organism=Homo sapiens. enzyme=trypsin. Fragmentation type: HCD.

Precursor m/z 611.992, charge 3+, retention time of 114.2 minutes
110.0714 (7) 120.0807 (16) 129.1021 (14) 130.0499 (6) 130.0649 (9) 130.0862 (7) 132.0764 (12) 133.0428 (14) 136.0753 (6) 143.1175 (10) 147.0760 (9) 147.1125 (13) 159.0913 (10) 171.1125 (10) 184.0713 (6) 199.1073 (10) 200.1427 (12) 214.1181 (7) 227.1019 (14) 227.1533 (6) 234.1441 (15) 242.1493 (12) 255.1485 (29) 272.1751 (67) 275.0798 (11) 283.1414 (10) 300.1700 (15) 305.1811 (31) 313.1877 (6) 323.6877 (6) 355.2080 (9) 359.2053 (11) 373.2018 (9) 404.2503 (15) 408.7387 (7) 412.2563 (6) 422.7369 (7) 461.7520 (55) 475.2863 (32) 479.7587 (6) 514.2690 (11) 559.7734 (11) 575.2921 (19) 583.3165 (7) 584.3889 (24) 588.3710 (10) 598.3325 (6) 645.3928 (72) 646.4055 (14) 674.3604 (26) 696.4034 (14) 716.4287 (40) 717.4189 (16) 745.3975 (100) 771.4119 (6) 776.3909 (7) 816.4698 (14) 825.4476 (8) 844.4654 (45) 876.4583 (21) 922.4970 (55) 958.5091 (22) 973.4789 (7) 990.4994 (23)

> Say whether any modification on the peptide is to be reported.
Yes, the peptide is modified: carbamidomethylation on C10.

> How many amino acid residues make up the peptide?
It has 18 residues.

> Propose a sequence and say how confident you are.
FGRVDVAVNC(cam)AGIAVASK
Confidence: 99%

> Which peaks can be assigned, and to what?
Imm-F 120.0807
y1-18 129.1021
y1-17 130.0862
Imm-C(cam) 133.0428
internal VA-28 143.1175
y1 147.1125
internal VA 171.1125
internal VN 214.1181
y2 234.1441
internal AGI 242.1493
internal NC(cam) 275.0798
y3 305.1811
internal AGIA 313.1877
b7^2+ 373.2018
y4 404.2503
b8^2+ 422.7369
y5 475.2863
b9^2+ 479.7587
b10^2+ 559.7734
b5 575.2921
y6 588.3710
y7 645.3928
b6 674.3604
y8 716.4287
b7 745.3975
a8 816.4698
b8 844.4654
y9 876.4583
b9 958.5091
y10-17 973.4789
y10 990.4994

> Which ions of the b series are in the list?
b5, b6, b7, b8, b9 and b10.

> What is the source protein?
3-hydroxyacyl-CoA dehydrogenase type-2 (HSD17B10, Q99714), residues 82 to 99.

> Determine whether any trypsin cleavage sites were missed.
Total missed: 1 (after R3).

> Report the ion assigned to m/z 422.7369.
Assignment for m/z 422.7369: b8^2+, i.e. the first 8 residues (FGRVDVAV), charge 2+.